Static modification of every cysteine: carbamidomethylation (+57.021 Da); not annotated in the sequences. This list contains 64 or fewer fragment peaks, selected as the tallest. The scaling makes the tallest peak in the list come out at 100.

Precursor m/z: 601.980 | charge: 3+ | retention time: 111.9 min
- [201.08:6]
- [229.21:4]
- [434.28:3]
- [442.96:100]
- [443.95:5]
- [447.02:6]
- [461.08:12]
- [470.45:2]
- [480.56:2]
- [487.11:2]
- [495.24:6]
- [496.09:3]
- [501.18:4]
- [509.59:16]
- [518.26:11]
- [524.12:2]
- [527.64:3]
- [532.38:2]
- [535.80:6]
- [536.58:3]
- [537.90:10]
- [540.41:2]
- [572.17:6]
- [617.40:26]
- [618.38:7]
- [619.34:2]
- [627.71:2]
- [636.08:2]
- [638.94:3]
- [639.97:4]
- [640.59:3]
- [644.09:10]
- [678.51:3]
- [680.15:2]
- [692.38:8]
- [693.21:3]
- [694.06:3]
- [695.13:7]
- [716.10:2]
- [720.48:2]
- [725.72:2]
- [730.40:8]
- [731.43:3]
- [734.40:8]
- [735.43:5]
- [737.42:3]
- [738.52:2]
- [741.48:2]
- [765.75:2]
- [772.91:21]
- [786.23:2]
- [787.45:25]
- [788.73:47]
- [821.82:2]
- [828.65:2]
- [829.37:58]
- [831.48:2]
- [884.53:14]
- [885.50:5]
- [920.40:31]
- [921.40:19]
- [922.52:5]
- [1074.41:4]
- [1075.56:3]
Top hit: DIFRSDWPGLVKELE
Probability: 0.99
Not ruled out: none found
PTMs: none | Formula: C83H126N20O25 | Theoretical neutral mass: 1802.9203 Da | Share of listed intensity explained: 76% | Neutral mass: 1802.918 Da | Order taken from the database: D1-I2, F3-R4, S5-D6, K12-L14
Explained peaks: 201.08 (a2), 229.21 (b2), 442.96 (y8^2), 461.08 (b7^2), 509.59 (b8^2 or b13-18^3), 518.26 (y4), 532.38 (b4), 535.80 (y9^2), 537.90 (b9^2), 617.40 (y5), 618.38 (y5 M+1), 644.09 (b11^2), 730.40 (y6), 731.43 (y6 M+1), 734.40 (b6), 735.43 (b6 M+1), 787.45 (y7), 788.73 (y13^2), 829.37 (b14^2), 884.53 (y8), 885.50 (y8 M+1), 920.40 (b7), 921.40 (b7 M+1), 1074.41 (b9), 1075.56 (b9 M+1)

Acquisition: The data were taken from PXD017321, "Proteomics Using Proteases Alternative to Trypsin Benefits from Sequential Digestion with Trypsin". Organism(s): Schizosaccharomyces pombe OY26. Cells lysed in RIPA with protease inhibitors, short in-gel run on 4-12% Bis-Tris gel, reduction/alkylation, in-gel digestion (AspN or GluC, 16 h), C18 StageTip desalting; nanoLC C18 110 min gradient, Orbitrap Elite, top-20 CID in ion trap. Experimental condition: strain: oy26; material: whole cell lysate; extract: in-gel digest with AspN. Proteolysis: Asp-N. Mass spectrometer LTQ Orbitrap Elite, fragmentation CID. Expect fragment mass errors of up to 0.5 m/z.